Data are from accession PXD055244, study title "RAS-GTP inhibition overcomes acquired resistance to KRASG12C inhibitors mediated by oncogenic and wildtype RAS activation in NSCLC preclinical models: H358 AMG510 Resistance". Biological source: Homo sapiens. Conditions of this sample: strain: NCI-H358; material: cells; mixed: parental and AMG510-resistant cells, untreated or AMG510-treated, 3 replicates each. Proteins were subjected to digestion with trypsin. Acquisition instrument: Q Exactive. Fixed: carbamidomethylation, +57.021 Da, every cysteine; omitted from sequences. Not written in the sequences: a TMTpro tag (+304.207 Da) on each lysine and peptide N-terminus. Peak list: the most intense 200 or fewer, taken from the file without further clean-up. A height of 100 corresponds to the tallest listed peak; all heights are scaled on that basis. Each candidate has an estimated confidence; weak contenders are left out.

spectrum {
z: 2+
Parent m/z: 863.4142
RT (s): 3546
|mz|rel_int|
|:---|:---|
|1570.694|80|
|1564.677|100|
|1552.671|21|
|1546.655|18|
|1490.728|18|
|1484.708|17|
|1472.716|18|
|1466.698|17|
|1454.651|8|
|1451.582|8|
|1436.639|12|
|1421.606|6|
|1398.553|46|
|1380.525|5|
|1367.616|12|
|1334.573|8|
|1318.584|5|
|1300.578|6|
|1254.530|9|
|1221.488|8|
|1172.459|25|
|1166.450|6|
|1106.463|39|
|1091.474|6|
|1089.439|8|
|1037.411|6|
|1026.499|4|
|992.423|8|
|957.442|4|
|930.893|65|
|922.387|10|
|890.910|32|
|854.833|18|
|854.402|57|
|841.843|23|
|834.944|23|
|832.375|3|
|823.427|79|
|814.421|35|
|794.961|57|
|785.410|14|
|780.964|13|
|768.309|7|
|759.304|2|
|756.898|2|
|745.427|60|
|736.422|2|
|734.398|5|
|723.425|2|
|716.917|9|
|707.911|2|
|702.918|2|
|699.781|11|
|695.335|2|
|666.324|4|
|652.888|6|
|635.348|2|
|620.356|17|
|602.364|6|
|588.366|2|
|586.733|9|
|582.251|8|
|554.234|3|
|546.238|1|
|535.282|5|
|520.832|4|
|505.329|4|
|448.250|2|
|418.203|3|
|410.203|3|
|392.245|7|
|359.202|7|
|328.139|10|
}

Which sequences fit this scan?
SLDNGGY(ph)YISPR
Reliability: 0.99
Other candidates: none

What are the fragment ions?
359.202 = y3 | 392.245 = b1 | 505.329 = b2 | 620.356 = b3 | 635.348 = y5 | 734.398 = b4 | 814.421 = precursor-H3PO4²⁺ | 854.402 = precursor-H2O²⁺ | 992.423 = y8 | 1089.439 = y9-NH3 | 1091.474 = b7 | 1106.463 = y9 | 1221.488 = y10 | 1254.530 = b8 | 1334.573 = y11 | 1367.616 = b9 | 1436.639 = b10-H2O | 1454.651 = b10

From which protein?
Tyrosine-protein kinase Lyn (LYN, P07948), residues 187 to 198.

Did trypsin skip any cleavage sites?
No site was missed.

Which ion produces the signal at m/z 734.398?
m/z 734.398 is b4: the first 4 residues (SLDN), charge 1+.

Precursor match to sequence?
We calculate m/z 863.4121, so the error is +2.5 ppm.